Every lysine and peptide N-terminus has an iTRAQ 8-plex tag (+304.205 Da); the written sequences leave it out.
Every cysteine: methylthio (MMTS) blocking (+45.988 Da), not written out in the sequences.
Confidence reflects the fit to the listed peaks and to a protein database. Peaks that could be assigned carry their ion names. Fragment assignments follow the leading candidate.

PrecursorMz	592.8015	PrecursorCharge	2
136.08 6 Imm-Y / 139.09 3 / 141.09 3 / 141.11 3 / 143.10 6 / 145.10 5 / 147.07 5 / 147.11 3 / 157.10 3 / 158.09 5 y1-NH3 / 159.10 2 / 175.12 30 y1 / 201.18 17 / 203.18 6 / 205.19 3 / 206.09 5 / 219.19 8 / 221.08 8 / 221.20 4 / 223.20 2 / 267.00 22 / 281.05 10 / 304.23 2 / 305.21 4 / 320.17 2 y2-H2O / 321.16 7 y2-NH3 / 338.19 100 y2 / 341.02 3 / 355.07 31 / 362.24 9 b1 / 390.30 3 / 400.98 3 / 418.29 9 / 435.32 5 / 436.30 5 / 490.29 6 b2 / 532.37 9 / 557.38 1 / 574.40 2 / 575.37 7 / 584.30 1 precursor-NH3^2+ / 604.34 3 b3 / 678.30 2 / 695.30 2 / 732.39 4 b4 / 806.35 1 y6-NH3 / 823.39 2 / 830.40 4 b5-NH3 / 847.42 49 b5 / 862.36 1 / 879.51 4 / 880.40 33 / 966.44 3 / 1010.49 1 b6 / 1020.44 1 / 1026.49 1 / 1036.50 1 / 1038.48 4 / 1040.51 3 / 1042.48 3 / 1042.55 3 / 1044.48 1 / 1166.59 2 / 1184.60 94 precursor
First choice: GQNQDYR - high, 99%
Molecular formula: C42[13C]7H77N16[15N]O17 | Calculated monoisotopic mass: 1183.5889 Da | Bond coverage: 6 of 6 | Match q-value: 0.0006 | Source protein: Nucleolin (NCL, P19338) | Order not fixed by the main ion series: none

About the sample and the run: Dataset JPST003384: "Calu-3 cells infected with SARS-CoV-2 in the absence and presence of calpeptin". Sample organism: Homo sapiens. The study examines how the proteome of the human lung adenocarcinoma cell line Calu-3 changes on SARS-CoV-2 infection. Infection was done with and without calpeptin, a cysteine protease inhibitor that acts on the viral protease Mpro and on host cathepsin L and calpain. Each sample was fractionated, apparently by cation exchange, and the fractions were analysed by LC-MS/MS. Recorded for this sample: strain: Calu-3; material: cells. Proteins were digested with trypsin. Run on TripleTOF 5600.